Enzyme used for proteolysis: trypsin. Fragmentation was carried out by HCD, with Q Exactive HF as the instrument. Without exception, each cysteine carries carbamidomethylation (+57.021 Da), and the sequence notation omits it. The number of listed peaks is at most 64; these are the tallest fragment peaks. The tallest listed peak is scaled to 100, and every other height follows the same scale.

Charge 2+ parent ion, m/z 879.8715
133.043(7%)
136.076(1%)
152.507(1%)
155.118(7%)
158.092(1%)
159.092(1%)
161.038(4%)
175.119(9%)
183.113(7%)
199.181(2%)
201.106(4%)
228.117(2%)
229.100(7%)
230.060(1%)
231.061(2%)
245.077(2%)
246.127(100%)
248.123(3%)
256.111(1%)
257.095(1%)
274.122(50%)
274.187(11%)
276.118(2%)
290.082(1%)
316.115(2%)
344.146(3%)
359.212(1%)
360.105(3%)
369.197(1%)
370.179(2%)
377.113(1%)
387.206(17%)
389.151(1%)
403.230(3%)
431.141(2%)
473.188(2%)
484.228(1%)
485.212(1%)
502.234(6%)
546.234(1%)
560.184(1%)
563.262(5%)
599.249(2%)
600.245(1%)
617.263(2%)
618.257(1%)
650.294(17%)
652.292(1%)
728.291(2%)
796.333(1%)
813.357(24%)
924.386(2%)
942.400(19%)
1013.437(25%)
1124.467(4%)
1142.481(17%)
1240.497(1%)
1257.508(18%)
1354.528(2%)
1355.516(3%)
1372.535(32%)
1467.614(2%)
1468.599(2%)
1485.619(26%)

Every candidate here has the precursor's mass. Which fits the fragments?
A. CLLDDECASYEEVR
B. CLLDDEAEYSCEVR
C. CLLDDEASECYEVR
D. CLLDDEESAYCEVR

The answer is CLLDDEAEYSCEVR, option B.

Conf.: firm
Peak annotations: {"a_1+": 133.043, "immonium Y": 136.076, "y_1-NH3+": 158.092, "y_1+": 175.119, "int DD": 231.061, "int DE": 245.077, "a_2+": 246.127, "b_2-H2O+": 256.111, "b_2+": 274.122, "y_2+": 274.187, "int CE": 290.082, "int DEA": 316.115, "int LDD": 344.146, "a_3+": 359.212, "int DDE": 360.105, "b_3-H2O+": 369.197, "int SCE": 377.113, "b_3+": 387.206, "int CEV": 389.151, "y_3+": 403.230, "int DDEA": 431.141, "int LDDE": 473.188, "b_4-H2O+": 484.228, "b_4+": 502.234, "y_4-NH3+": 546.234, "y_4+": 563.262, "b_5-H2O+": 599.249, "b_5+": 617.263, "y_5+": 650.294, "b_6-H2O+": 728.291, "y_6-NH3+": 796.333, "y_6+": 813.357, "y_7-H2O+": 924.386, "y_7+": 942.400, "y_8+": 1013.437, "y_9-H2O+": 1124.467, "y_9+": 1142.481, "y_10+": 1257.508, "y_11-H2O+": 1354.528, "y_11-NH3+": 1355.516, "y_11+": 1372.535, "y_12-H2O+": 1467.614, "y_12-NH3+": 1468.599, "y_12+": 1485.619}